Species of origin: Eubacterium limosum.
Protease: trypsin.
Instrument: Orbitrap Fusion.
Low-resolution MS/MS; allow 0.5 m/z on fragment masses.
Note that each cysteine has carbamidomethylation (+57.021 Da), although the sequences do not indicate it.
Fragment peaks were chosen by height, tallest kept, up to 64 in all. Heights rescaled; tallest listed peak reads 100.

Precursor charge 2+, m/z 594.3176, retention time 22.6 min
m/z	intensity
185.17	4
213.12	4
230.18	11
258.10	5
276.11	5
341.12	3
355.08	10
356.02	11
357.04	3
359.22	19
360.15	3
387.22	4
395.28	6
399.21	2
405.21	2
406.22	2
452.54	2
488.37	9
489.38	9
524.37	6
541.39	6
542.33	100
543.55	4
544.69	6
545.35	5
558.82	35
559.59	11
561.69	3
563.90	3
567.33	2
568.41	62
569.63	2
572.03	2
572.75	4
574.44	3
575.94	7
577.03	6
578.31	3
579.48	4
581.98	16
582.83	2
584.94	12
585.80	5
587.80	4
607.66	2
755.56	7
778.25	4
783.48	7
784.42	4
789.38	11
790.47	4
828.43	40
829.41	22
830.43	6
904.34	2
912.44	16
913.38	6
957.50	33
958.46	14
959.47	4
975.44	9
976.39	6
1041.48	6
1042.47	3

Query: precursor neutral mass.
By the relation M = (m/z − 1.00728) × 2, M is 1186.621 Da.

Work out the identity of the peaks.
276.11 (y2 +EK), 405.21 (y3 +E), 789.38 (y6 +IRD), 904.34 (y7 +D), 975.44 (y8 +A), 488.37 (y8^2), 213.12 (b2 +VL), 399.21 (b4 +AD), 783.48 (b7 +IRD), 912.44 (b8 +E), 1041.48 (b9 +E), 258.10 (y2-H2O), 387.22 (y3-H2O), 185.17 (a2), 784.42 (b7 isotope), 790.47 (y6 isotope), 913.38 (b8 isotope), 976.39 (y8 isotope), 1042.47 (b9 isotope)

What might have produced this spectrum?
{"VLADIRDEEK": "99%"}